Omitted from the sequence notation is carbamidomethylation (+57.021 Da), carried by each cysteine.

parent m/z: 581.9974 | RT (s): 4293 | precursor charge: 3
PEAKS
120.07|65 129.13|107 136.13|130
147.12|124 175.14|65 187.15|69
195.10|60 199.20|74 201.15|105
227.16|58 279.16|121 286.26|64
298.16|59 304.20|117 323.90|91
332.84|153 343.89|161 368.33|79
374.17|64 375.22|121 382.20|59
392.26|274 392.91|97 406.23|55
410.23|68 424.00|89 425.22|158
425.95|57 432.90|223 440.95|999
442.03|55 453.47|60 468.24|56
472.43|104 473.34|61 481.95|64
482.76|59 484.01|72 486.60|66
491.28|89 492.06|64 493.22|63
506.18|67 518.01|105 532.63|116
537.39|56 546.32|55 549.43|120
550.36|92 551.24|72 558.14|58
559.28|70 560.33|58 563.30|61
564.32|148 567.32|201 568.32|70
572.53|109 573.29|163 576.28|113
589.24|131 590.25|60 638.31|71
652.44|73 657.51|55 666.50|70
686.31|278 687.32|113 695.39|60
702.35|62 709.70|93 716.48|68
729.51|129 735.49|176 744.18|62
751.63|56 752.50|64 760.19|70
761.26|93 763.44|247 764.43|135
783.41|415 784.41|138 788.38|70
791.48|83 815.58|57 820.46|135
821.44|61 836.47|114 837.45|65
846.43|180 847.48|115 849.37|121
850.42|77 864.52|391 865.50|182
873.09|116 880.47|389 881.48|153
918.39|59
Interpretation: LRPLSPVTPPPPNSGSK 99%
Modified residues: none | Explained intensity: 47% | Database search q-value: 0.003 | Neutral mass: 1742.970 Da | Stretches of unproven order: L1-S5, P12-S16
Peak labels: 440.95 = y9²⁺ | 783.41 = y8 | 864.52 = b8 | 880.47 = y9 | 686.31 = y7 | 392.26 = y8²⁺ | 763.44 = b7 | 432.90 = b8²⁺ | 567.32 = b5 | 865.50 = b8 iso1 | 735.49 = a7 | 343.89 = y7²⁺ | 881.48 = y9 iso1 | 332.84 = b6²⁺ | 784.41 = y8 iso1 | 764.43 = b7 iso1 | 589.24 = y6 | 147.12 = y1 | 687.32 = y7 iso1 | 576.28 = precursor-H2O³⁺ | 129.13 = y1-H2O | 472.43 = b9-H2O²⁺ | 491.28 = y10²⁺ | 568.32 = b5 iso1 | 590.25 = y6 iso1

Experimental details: Digestion of the proteins employed trypsin. Ions fragmented via HCD. Fragments were measured at unit resolution, so match them within 0.5 m/z.